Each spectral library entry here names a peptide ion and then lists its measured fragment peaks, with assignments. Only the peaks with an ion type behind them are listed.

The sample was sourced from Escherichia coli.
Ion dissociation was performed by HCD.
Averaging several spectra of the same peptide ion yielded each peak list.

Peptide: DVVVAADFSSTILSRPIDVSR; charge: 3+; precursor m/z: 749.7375
(171.11 61) "int VA"
(171.15 132) "int VV-28"
(175.12 129) "y1"
(183.15 140) "int PI-28"
(187.11 576) "a2"
(197.13 65) "int TI-18"
(199.14 111) "int VV"
(201.12 64) "int LS"
(211.14 126) "int PI"
(215.10 743) "b2"
(215.14 143) "int TI"
(229.12 43) "int ID"
(230.11 103) "y4-17(2+)"
(258.11 41) "int AAD"
(270.18 42) "int VVA"
(314.17 528) "b3"
(361.22 351) "y3"
(413.24 121) "b4"
(484.28 44) "b5"
(672.39 54) "y12(2+)"
(686.38 80) "y6"
(715.90 114) "y13(2+)"
(789.44 386) "y14(2+)"
(846.95 298) "y15(2+)"
(882.47 542) "y16(2+)"
(908.98 49) "y17-18(2+)"
(909.48 80) "y17-17(2+)"
(912.49 51) "y8-17"
(917.99 999) "y17(2+)"
(967.53 648) "y18(2+)"
(1017.06 199) "y19(2+)"
(1025.57 53) "y9-17"
Confidence: confident, 99%

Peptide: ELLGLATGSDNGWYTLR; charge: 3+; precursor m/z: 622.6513
(136.08 291) "immonium Y"
(155.08 61) "int AT-18"
(157.13 65) "int LA-28"
(159.08 61) "int TG"
(159.09 478) "immonium W"
(173.09 85) "int AT"
(175.12 351) "y1"
(185.13 71) "int LA"
(186.12 56) "y3-18(2+)"
(212.10 81) "int ATG-18"
(215.14 573) "a2"
(225.12 80) "b2-18"
(230.11 145) "int ATG"
(242.15 70) "int GLA"
(243.13 371) "b2"
(271.18 53) "y2-17"
(288.20 155) "y2"
(338.21 201) "b3-18"
(356.22 68) "b3"
(361.19 55) "y5-17(2+)"
(389.25 388) "y3"
(395.23 253) "b4-18"
(413.24 106) "b4"
(508.31 72) "b5-18"
(535.29 66) "y4-17"
(552.32 999) "y4"
(738.40 234) "y5"
(795.42 304) "y6"
(892.44 57) "y7-17"
(909.46 164) "y7"
(1007.46 68) "y8-17"
(1024.49 87) "y8"
(1094.50 54) "y9-17"
(1111.53 69) "y9"
(1151.52 91) "y10-17"
(1168.54 119) "y10"
(1269.59 62) "y11"
Confidence: confident, 99%

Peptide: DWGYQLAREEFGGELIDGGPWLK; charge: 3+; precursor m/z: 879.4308
(199.18 168) "int LI-28"
(215.14 104) "int EL-28"
(227.18 111) "int LI"
(243.13 88) "int EL"
(244.09 134) "int GGE"
(256.14 105) "int PW-28"
(260.20 173) "y2"
(274.12 718) "a2"
(284.10 204) "b2-18"
(284.14 127) "int PW"
(302.11 427) "b2"
(349.15 88) "int GYQ"
(359.14 445) "b3"
(486.23 75) "int AREE"
(494.20 84) "a4"
(522.20 89) "b4"
(543.33 242) "y4"
(600.35 137) "y5"
(657.37 765) "y6"
(763.34 89) "b6"
(772.40 999) "y7"
(885.49 757) "y8"
(901.96 98) "y16(2+)"
(902.46 122) "y16(2+) isotope"
(937.48 201) "y17(2+)"
(990.48 150) "b8"
(994.02 179) "y18(2+)"
(998.57 364) "y9"
(1049.54 117) "y19-17(2+)"
(1058.05 220) "y19(2+)"
(1119.53 106) "b9"
(1127.61 87) "y10"
(1139.58 118) "y20(2+)"
(1159.59 91) "y21-17(2+)"
(1168.10 489) "y21(2+)"
(1184.63 148) "y11"
(1241.66 277) "y12"
(1248.57 368) "b10"
(1388.72 121) "y13"
(1395.64 152) "b11"
(1452.66 95) "b12"
(1509.68 91) "b13"
(1638.72 229) "b14"
Confidence: confident, 99%

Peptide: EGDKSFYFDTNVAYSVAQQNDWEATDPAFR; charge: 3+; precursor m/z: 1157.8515
(322.19 46) "y2"
(430.19 45) "b4"
(490.28 999) "y4"
(605.31 114) "y5"
(644.27 34) "b11-17(2+)"
(646.28 46) "b6-18"
(652.78 45) "b11(2+)"
(664.29 56) "b6"
(693.30 37) "b12-18(2+)"
(702.31 70) "b12(2+)"
(706.35 117) "y6"
(729.32 30) "b13-17(2+)"
(737.83 35) "b13(2+)"
(777.39 247) "y7"
(780.35 33) "y13-18(2+)"
(809.34 55) "b7-18"
(827.36 81) "b7"
(854.37 30) "b15-17(2+)"
(906.43 190) "y8"
(956.40 42) "b8-18"
(1071.44 35) "b9-18"
(1089.45 57) "b9"
(1092.51 186) "y9"
(1190.50 41) "b10"
(1207.54 117) "y10"
(1286.54 34) "b11-18"
(1304.55 92) "b11"
(1321.58 206) "y11"
(1385.61 35) "b12-18"
(1386.60 35) "b12-17"
(1403.61 83) "b12"
(1432.62 68) "y12-17"
(1449.64 137) "y12"
(1456.64 29) "b13-18"
(1457.64 31) "b13-18 isotope"
(1474.66 82) "b13"
(1560.69 79) "y13-17"
(1577.70 102) "y13"
(1631.71 34) "y14-17"
(1637.72 40) "b14"
(1648.73 201) "y14"
(1747.81 38) "y15"
(1834.85 67) "y16"
Confidence: confident, 99%

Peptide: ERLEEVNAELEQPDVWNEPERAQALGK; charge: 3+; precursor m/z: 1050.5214
(226.12 398) "int QP"
(314.17 434) "int AEL"
(317.22 346) "y3"
(388.26 305) "y4"
(428.22 503) "int NAEL"
(485.28 350) "y9(2+)"
(535.76 253) "b9(2+)"
(657.32 341) "b5"
(699.86 295) "y12(2+)"
(749.40 562) "y13(2+)"
(756.39 285) "b6"
(855.44 620) "y15(2+)"
(870.43 261) "b7"
(910.95 265) "y16-17(2+)"
(941.47 272) "b8"
(969.55 740) "y9"
(1044.52 498) "prec-18(3+)"
(1098.59 277) "y10"
(1183.59 441) "b10"
(1212.63 534) "y11"
(1312.64 844) "b11"
(1398.71 545) "y12"
(1440.70 999) "b12"
(1652.77 486) "b14"
(1709.86 712) "y15"
Confidence: confident, 99%

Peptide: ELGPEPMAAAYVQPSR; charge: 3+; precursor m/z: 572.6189
(136.08 999) "immonium Y"
(143.12 137) "int LG-28"
(155.08 107) "int GP"
(171.11 112) "int LG"
(175.12 413) "y1"
(201.11 77) "int PM-28"
(207.11 89) "int AY-28"
(215.14 313) "a2"
(225.12 125) "b2-18"
(228.13 95) "int VQ"
(229.10 76) "int PM"
(235.11 97) "int AY"
(262.15 78) "y2"
(284.12 170) "int GPE"
(300.14 118) "int PMA"
(342.18 145) "y3-17"
(359.20 750) "y3"
(371.17 102) "int PMAA"
(442.21 80) "int PMAAA"
(469.25 136) "y4-18"
(470.24 189) "y4-17"
(487.26 604) "y4"
(508.24 129) "b5-18"
(526.25 132) "b5"
(586.33 717) "y5"
(605.29 112) "b6-18"
(623.30 74) "b6"
(736.33 77) "b7-18"
(749.39 627) "y6"
(754.34 115) "b7"
(807.37 75) "b8-18"
(820.43 382) "y7"
(825.38 155) "b8"
(868.43 77) "a9"
(891.47 224) "y8"
(896.42 126) "b9"
(962.50 194) "y9"
(967.45 152) "b10"
(1190.60 78) "y11"
Confidence: confident, 99%